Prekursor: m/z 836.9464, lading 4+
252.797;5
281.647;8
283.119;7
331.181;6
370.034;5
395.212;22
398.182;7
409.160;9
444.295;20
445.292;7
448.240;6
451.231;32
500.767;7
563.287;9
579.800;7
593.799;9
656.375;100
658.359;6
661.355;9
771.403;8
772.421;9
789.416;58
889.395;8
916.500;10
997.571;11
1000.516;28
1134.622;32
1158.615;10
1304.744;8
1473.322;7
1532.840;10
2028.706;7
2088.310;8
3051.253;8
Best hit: GRPHNVQPNWITLGNQLDGIHLLDPDVVAR, 0.90
PTMs: none | Matched intensity: 71% | Bonds covered: 14 of 29 | Organism: Homo sapiens | Neutral mass: 3343.756 Da | Stretches of unproven order: G1-H4, P8-N9, I11-L13, G14-Q16, L17-D18, G19-I20, P25-D26, V27-R30
What each peak is:
* 281.647 = b5²⁺
* 331.181 = b6²⁺
* 395.212 = b7²⁺
* 398.182 = int PNW
* 444.295 = y4
* 448.240 = b4
* 500.767 = b9²⁺
* 593.799 = b10²⁺
* 656.375 = y6
* 661.355 = b6
* 771.403 = y7
* 789.416 = b7
* 916.500 = y17²⁺
* 997.571 = y9
* 1000.516 = b9
* 1134.622 = y10
* 1304.744 = y12
* 1532.840 = y14

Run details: The sample was obtained from Homo sapiens. The sample: material: cultured colon cancer cells; method: Q Exactive LC-MS/MS. Fragmentation | HCD.